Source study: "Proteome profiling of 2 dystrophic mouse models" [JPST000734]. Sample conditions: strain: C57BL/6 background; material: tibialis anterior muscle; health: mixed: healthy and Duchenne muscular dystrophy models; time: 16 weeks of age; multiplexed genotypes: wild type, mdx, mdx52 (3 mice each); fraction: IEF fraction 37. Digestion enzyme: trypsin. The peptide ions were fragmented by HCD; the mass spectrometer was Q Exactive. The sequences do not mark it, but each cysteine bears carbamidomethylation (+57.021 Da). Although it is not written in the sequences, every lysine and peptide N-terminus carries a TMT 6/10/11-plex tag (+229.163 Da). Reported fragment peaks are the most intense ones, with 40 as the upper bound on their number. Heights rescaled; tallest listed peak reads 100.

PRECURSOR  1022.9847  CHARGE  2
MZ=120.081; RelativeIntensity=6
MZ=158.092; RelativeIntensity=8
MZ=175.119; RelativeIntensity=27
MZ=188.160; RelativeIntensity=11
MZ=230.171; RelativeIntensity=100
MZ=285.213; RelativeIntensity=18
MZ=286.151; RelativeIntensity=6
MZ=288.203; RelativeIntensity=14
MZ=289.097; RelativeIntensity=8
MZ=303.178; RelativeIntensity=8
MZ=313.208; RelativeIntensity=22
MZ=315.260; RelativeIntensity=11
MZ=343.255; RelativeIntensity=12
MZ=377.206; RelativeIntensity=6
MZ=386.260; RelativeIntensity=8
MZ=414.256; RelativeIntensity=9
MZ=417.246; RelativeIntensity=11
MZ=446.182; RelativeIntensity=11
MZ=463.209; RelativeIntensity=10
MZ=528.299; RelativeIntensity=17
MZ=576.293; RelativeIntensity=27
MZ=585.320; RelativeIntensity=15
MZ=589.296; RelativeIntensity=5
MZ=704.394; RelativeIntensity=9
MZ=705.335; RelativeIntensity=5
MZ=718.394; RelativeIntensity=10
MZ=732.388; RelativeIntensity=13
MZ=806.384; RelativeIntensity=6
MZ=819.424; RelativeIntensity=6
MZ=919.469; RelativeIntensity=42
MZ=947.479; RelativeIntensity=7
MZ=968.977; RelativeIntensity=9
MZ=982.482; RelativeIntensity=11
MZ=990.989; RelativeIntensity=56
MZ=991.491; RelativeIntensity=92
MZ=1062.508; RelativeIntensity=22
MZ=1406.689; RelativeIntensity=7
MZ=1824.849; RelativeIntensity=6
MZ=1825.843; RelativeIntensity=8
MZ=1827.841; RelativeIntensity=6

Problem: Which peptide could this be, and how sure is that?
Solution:
  M(ox)TNGFSGADLTEICQR (confident)

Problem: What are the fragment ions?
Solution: imm F = 120.081; y1-NH3 = 158.092; y1 = 175.119; cleaved tag = 230.171; y2-NH3 = 286.151; y2 = 303.178; b1 = 377.206; b2-CH4SO = 414.256; y3-NH3 = 446.182; y3 = 463.209; b3-CH4SO = 528.299; y4 = 576.293; b4-CH4SO = 585.320; y5 = 705.335; b5-CH4SO = 732.388; y6 = 806.384; b6-CH4SO = 819.424; y7 = 919.469; b8-CH4SO = 947.479; precursor-CH4SO 2+ = 990.989; precursor-CH4SO 2+ isotope = 991.491; b9-CH4SO = 1062.508

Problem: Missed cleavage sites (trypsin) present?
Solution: Zero missed sites.

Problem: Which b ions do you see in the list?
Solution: b1.